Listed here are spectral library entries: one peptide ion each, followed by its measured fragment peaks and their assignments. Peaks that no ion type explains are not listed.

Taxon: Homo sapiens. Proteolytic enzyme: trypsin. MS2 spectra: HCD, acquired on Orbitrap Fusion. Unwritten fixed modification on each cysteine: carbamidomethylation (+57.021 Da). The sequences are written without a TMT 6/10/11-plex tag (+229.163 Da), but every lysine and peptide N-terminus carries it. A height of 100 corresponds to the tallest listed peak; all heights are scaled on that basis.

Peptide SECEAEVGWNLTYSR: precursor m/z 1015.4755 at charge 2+
(112.087,5%) Imm-R-NH3
(136.076,6%) Imm-Y
(158.092,4%) y1-NH3
(159.092,15%) Imm-W
(175.119,28%) y1
(230.170,60%) intact tag
(244.108,5%) internal GW
(245.124,12%) y2-NH3
(251.102,4%) internal YS
(262.151,10%) y2
(289.208,13%) a1
(301.130,4%) internal WN
(317.202,23%) b1
(358.151,6%) internal GWN
(408.187,11%) y3-NH3
(418.250,13%) a2
(425.214,14%) y3
(446.245,40%) b2
(457.219,4%) internal VGWN
(509.237,6%) y4-NH3
(515.265,3%) internal WNLT
(526.262,17%) y4
(578.280,11%) a3
(606.275,20%) b3
(639.347,13%) y5
(707.323,17%) a4
(735.318,51%) b4
(753.394,13%) y6
(778.362,8%) a5
(806.356,36%) b5
(907.403,19%) a6
(935.399,100%) b6
(939.471,12%) y7
(979.471,4%) y8-NH3
(996.491,56%) y8
(1006.472,87%) prec-H2O^2
(1034.467,67%) b7
(1073.475,4%) b8-H2O
(1091.488,60%) b8
(1095.559,53%) y9
(1224.601,26%) y10
(1249.572,14%) a9
(1277.563,19%) b9
(1295.636,47%) y11
(1363.613,4%) a10
(1391.611,22%) b10
(1406.670,4%) y12-H2O
(1424.678,21%) y12
(1504.694,14%) b11
(1584.710,36%) y13
(1587.730,4%) b12-H2O
(1605.745,9%) b12
(1713.749,20%) y14
(1838.812,4%) b14-NH3
Est. probability: 99%

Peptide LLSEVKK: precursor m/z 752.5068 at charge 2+
(230.170,100%) intact tag
(315.259,11%) a1
(343.254,36%) b1
(376.275,41%) y1
(456.336,20%) b2
(524.843,5%) y5^2
(543.370,11%) b3
(564.875,6%) b6^2
(565.374,7%) b6^2 iso1
(581.384,10%) y6^2
(672.415,16%) b4
(733.536,17%) y2
(743.501,15%) prec-H2O^2
(771.478,9%) b5
(832.602,15%) y3
(961.644,9%) y4
(1048.679,44%) y5
(1128.738,10%) b6
(1161.761,36%) y6
Est. probability: 99%

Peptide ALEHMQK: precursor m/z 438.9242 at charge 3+
(102.055,2%) Imm-E
(104.053,10%) Imm-M
(110.071,100%) Imm-H
(230.170,25%) intact tag
(239.114,2%) internal EH-CO
(244.157,1%) y2-NH3^2
(249.098,1%) internal EH-H2O
(267.108,1%) internal EH
(273.212,2%) a1
(301.207,6%) b1
(340.700,20%) b4^2
(376.275,43%) y1
(386.297,2%) a2
(386.721,2%) y4^2
(414.291,10%) b2
(433.253,2%) prec-NH3^3
(486.325,2%) y2-H2O
(487.308,9%) y2-NH3
(504.334,29%) y2
(515.339,8%) a3
(543.334,60%) b3
(635.375,22%) y3
(652.399,4%) a4
(680.393,10%) b4
(772.434,1%) y4
(811.434,1%) b5
Est. probability: 99%

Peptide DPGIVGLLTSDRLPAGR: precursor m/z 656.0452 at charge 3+
(175.119,12%) y1
(213.160,3%) internal IV
(230.170,39%) intact tag
(268.165,3%) internal PGI
(335.211,34%) y6^2
(345.197,45%) b1
(383.204,4%) y4-NH3
(400.230,10%) y4
(499.268,5%) b3
(513.314,8%) y5
(584.360,4%) a4
(612.356,18%) b4
(628.359,6%) y12^2
(650.044,15%) prec-H2O^3
(652.390,4%) y6-NH3
(669.414,4%) y6
(677.894,5%) y13^2
(711.425,9%) b5
(727.417,7%) b12^2
(762.949,3%) y15^2
(767.421,5%) y7-NH3
(768.443,26%) b6
(783.956,3%) b13^2
(802.465,6%) y16-H2O^2
(811.474,100%) y16^2
(854.449,12%) y8-NH3
(859.002,5%) b15-H2O^2
(859.502,9%) b15-H2O^2 iso1
(868.004,5%) b15^2
(881.529,17%) b7
(896.514,15%) b16^2
(955.496,23%) y9-NH3
(994.612,3%) b8
(1068.578,9%) y10-NH3
(1238.687,6%) y12-NH3
(1297.727,12%) b11
Est. probability: 99%